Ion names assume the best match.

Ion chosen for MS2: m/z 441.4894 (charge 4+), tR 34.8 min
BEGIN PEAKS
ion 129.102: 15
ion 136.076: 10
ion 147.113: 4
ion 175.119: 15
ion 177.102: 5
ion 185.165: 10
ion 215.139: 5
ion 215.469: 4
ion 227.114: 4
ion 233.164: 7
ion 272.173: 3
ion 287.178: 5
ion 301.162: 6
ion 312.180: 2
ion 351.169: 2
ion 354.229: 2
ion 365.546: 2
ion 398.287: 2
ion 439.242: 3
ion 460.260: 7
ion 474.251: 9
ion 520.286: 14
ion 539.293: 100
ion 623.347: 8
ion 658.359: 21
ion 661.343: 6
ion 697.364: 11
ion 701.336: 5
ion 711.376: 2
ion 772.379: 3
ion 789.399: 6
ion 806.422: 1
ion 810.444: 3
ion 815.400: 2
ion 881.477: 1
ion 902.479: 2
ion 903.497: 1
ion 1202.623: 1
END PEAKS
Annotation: 175.119 is y1 +R, 272.173 is y2 +P, 806.422 is y6, 460.260 is y7++ +I, 658.359 is y11++, 439.242 is y11+++, 520.286 is y13+++ +SR, 539.293 is y14+++ +G, 661.343 is y5-NH3, 789.399 is y6-NH3, 902.479 is y7-NH3, 177.102 is a2, 301.162 is GSR internal, 136.076 is imm Y
ID: FGSRPEAVIQSRYPR
P(correct): 0.99
Modifications: none; Theoretical neutral mass: 1761.9275 Da; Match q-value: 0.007; Protein match: LIM domain and actin-binding protein 1 (Lima1, Q9ERG0); Position in protein: 130-144

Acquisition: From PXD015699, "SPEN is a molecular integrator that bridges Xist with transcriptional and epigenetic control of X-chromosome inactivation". Sample origin: Mus musculus. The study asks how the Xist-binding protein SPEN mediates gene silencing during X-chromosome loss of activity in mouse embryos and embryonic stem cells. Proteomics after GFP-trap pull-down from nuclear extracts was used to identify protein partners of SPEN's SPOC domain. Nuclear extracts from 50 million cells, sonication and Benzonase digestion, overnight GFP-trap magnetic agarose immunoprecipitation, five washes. Experimental condition: material: nuclear extract; extract: GFP-trap immunoprecipitate. Proteolysis: trypsin. Acquisition details: instrument Q Exactive HF-X, fragmentation HCD.